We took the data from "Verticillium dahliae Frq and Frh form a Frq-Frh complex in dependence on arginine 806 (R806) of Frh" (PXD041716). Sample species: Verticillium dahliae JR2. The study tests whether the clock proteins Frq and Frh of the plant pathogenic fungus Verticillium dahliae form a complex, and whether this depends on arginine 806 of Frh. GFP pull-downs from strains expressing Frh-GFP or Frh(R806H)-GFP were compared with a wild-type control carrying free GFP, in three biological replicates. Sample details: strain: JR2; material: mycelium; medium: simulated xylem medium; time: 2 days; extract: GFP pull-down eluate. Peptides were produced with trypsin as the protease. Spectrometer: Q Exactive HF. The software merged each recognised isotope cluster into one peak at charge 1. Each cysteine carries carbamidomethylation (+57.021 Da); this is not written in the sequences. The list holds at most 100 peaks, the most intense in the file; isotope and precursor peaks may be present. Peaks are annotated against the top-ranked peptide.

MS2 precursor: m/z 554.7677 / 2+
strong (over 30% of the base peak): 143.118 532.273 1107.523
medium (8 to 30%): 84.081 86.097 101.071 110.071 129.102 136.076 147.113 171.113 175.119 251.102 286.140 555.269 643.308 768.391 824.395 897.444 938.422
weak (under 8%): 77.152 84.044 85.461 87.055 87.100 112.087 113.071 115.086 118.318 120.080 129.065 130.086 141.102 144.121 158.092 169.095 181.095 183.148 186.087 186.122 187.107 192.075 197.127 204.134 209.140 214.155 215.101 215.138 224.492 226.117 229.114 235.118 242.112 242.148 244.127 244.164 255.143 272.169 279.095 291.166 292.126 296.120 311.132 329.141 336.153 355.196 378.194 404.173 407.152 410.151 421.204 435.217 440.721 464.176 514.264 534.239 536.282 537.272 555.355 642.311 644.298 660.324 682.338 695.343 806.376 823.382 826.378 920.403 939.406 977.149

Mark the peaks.
- 84.044: Imm-Q-17
- 84.081: Imm-K-17
- 86.097: Imm-L/I
- 87.100: Imm-L/I 13C
- 101.071: Imm-Q
- 129.102: y1-18
- 130.086: y1-17
- 136.076: Imm-Y
- 143.118: a2
- 144.121: a2 13C
- 147.113: y1
- 171.113: b2
- 186.122: y2-18
- 187.107: y2-17
- 204.134: y2
- 226.117: internal-QP
- 242.112: internal-PGS
- 251.102: internal-DY-28
- 279.095: internal-DY
- 286.140: b3
- 291.166: y3
- 378.194: y4
- 435.217: y5
- 514.264: y6-18
- 532.273: y6
- 643.308: y7-17
- 920.403: y9-18
- 938.422: y9

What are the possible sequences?
#1 GIDYQPGSSGK (prob. 99%)

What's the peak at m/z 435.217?
m/z 435.217 is identified as y5, representing the last 5 residues (GSSGK), charge 1+.

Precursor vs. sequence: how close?
Using the theoretical m/z of 554.7671, one obtains an error of +1.1 ppm.

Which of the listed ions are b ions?
b2 and b3.